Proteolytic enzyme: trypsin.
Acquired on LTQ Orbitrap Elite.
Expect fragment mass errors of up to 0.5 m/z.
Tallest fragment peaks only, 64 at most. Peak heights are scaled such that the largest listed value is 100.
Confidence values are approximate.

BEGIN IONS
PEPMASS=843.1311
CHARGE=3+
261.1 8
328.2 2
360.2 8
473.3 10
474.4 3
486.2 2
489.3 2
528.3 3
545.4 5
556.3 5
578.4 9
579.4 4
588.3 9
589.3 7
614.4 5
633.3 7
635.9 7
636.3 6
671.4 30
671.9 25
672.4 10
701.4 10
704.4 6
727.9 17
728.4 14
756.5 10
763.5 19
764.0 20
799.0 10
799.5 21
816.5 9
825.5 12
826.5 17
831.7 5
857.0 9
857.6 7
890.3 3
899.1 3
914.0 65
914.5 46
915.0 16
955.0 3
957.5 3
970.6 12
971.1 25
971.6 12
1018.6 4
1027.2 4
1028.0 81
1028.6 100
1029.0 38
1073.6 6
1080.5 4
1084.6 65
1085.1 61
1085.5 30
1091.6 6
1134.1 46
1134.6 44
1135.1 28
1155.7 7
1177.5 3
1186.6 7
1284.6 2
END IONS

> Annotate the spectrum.
- 545.4: y4
- 1155.7: y10
- 578.4: y10 2+
- 635.9: y11 2+
- 671.4: y12 2+
- 727.9: y13 2+
- 763.5: y14 2+
- 799.0: y15 2+
- 857.0: y16 2+
- 914.0: y17 2+
- 970.6: y18 2+
- 1028.0: y19 2+
- 1084.6: y20 2+
- 1134.1: y21 2+
- 261.1: b2
- 360.2: b3
- 473.3: b4
- 588.3: b5
- 701.4: b6
- 816.5: b7
- 1073.6: b10
- 1186.6: b11
- 1177.5: b22 2+
- 528.3: y4-NH3
- 857.6: y7-NH3
- 756.5: y6-NH3 or y21 3+
- 474.4: b4 M+1

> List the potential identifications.
FLVLDLDDAAIADPIATIDTLRR (0.99)

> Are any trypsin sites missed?
1, namely after R22.

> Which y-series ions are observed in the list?
y4, y10, y11, y12, y13, y14, y15, y16, y17, y18, y19, y20 and y21.

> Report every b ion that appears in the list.
b2, b3, b4, b5, b6, b7, b10, b11 and b22.